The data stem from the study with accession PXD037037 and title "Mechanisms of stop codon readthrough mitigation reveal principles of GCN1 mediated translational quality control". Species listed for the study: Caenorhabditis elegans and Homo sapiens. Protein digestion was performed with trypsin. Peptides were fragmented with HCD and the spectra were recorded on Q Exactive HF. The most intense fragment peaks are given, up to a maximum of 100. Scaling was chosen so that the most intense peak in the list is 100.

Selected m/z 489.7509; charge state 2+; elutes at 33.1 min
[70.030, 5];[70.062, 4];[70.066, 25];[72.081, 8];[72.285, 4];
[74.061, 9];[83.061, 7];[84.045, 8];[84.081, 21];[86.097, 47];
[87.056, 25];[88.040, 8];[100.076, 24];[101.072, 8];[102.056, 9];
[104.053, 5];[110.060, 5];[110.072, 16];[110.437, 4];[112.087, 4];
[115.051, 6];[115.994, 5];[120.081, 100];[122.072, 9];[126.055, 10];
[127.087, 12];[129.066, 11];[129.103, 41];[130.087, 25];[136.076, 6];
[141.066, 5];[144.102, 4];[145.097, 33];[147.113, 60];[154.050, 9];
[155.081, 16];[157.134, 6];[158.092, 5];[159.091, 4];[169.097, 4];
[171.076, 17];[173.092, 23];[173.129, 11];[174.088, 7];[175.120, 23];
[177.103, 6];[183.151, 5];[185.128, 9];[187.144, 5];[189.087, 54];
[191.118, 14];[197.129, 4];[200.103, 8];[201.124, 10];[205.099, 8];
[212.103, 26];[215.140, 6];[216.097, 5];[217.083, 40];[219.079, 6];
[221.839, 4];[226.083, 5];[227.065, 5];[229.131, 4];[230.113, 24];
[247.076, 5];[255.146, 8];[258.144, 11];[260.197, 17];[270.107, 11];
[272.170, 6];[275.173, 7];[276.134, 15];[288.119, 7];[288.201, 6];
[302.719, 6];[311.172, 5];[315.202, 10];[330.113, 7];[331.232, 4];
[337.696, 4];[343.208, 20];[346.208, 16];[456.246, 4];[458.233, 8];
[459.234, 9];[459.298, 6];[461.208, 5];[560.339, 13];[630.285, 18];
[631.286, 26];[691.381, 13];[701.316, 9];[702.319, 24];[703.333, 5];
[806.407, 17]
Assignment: ATDMTLAQK (high, 99%)
Chemical formula: C40H71N11O15S
Calculated mass: 977.4852 Da
Mass error: +2.1 ppm
Share of listed intensity explained: 32%
Backbone bonds with an ion: 7 of 8
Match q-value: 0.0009
From protein: Myosin-1 (myo-1, P02567)
Protein positions: 542-550
Species: Caenorhabditis elegans
Order not shown by the fragments: A1-T2
Annotation: 74.06 = imm. T; 84.05 = imm. Q-NH3; 84.08 = imm. K-NH3; 86.10 = imm. L/I; 88.04 = imm. D; 101.07 = imm. Q; 104.05 = imm. M; 129.10 = y1-H2O; 130.09 = y1-NH3; 145.10 = a2; 147.11 = y1; 155.08 = b2-H2O; 173.09 = b2; 258.14 = y2-NH3; 270.11 = b3-H2O; 275.17 = y2; 288.12 = b3; 346.21 = y3; 459.30 = y4; 461.21 = internal DMTL; 560.34 = y5; 691.38 = y6; 806.41 = y7